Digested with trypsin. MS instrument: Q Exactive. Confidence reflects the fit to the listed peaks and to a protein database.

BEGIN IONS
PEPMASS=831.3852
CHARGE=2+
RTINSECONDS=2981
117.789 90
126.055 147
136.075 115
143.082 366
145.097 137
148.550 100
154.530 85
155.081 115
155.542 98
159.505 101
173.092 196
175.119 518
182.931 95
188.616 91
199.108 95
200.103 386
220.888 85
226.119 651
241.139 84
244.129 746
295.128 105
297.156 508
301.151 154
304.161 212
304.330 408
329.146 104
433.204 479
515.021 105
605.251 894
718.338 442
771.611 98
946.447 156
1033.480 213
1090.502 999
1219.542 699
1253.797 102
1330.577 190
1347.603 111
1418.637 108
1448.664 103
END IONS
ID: AATAQEGSDLLGDEER
Confidence in the match: 99%
Next best: none in contention
Modified residues: none; Calculated mass: 1660.7540 Da; Precursor error: +1.1 ppm; Share of listed intensity explained: 80%; Bond coverage: 12 of 15; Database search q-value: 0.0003; Observed mass: 1660.756 Da; Peptide ends: one end was not made by the enzyme
Fragment matches: {"b2": 143.082, "int AT-CO": 145.097, "int AT-H2O": 155.081, "int AT": 173.092, "y1": 175.119, "int AQ": 200.103, "b3-H2O": 226.119, "b3": 244.129, "b4-H2O": 297.156, "int TAQ": 301.151, "y2": 304.161, "int AQE": 329.146, "y3": 433.204, "y5": 605.251, "y6": 718.338, "y8": 946.447, "y9": 1033.480, "y10": 1090.502, "y11": 1219.542, "y12-NH3": 1330.577, "y12": 1347.603, "y13": 1418.637}